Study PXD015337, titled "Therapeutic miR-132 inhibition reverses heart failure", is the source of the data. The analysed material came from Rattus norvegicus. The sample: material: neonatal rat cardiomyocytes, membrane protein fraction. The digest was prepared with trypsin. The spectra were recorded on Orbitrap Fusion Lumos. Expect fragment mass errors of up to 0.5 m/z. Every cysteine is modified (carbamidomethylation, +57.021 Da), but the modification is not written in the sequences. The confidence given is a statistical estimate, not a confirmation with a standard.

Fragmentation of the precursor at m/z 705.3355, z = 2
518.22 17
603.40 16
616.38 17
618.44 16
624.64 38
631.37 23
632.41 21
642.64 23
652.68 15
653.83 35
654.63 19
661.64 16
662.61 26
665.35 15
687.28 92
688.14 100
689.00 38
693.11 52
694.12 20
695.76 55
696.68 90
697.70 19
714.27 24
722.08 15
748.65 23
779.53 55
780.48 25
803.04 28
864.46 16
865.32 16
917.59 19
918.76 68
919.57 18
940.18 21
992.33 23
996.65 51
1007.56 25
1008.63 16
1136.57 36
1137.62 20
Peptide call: CLEDIFDALEGK
Match confidence: 90%
Mods: only the fixed ones; Chemical formula: C61H96N14O22S; Calculated mass: 1408.6544 Da; Precursor error: +1.4 ppm; Cleavages seen: 5 of 11; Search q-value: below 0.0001; Order taken from the database: C1-L2, D7-K12
Assigned peaks: prec-H2O++ 696.68 | y(7)+ 779.53 | y(10)+ 1136.57 | y(9)+ 1007.56 | y(7)+ isotope 780.48 | b(5)+ 631.37 | y(6)+ 632.41 | y(10)+ isotope 1137.62 | b(4)+ 518.22 | a(5)+ 603.40 | y(9)+ isotope 1008.63